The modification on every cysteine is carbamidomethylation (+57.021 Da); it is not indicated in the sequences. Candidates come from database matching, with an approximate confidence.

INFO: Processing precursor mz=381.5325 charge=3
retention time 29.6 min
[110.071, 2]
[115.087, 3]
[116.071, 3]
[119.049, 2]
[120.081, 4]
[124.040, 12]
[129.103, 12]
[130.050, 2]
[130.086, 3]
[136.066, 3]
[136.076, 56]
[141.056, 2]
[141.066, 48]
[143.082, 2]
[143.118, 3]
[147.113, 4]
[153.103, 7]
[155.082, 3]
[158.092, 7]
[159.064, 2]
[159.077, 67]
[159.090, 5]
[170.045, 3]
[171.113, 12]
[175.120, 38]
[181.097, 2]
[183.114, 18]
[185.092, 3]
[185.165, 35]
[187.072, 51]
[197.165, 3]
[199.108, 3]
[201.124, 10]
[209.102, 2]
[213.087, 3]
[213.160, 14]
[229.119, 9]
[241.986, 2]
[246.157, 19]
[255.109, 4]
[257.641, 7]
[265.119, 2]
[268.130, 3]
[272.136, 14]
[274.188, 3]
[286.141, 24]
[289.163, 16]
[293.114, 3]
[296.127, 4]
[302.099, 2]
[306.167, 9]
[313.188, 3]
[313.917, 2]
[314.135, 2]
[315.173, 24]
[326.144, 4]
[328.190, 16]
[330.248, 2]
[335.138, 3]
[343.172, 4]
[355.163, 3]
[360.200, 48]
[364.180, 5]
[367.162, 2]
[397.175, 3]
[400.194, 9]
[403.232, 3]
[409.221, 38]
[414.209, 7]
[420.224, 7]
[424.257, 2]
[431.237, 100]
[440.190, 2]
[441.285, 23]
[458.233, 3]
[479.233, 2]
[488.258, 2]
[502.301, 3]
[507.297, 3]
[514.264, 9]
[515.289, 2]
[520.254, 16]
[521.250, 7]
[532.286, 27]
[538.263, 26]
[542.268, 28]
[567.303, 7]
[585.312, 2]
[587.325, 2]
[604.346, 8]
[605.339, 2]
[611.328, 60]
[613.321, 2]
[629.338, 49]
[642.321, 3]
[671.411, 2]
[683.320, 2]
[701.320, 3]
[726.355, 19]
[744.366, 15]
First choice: GEVLDPTAANR (confidence 99%)
PTMs: none
Explained intensity: 60%
Bonds covered: 9 of 10
Species: Homo sapiens
Peak annotations: 115.087 (int. AA-CO), 143.082 (int. AA), 158.092 (y1-NH3), 159.077 (a2), 171.113 (int. PT-CO), 175.120 (y1), 181.097 (int. PT-H2O), 185.092 (int. DP-CO), 185.165 (int. VL-CO), 187.072 (b2), 199.108 (int. PT), 201.124 (int. EV-CO), 213.087 (int. DP), 213.160 (int. VL), 229.119 (int. EV), 257.641 (y5-H2O(2+)), 268.130 (b3-H2O), 272.136 (y2-NH3), 286.141 (b3), 289.163 (y2), 296.127 (int. DPT-H2O), 306.167 (y6-H2O(2+)), 314.135 (int. DPT), 315.173 (y6(2+)), 328.190 (int. VLD), 343.172 (y3-NH3), 360.200 (y3), 414.209 (y4-NH3), 420.224 (y8-H2O(2+)), 431.237 (y4), 532.286 (y5), 611.328 (y6-H2O), 629.338 (y6), 726.355 (y7-H2O), 744.366 (y7)

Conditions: Sample species: Homo sapiens. The digestion used trypsin. Frag. method: HCD.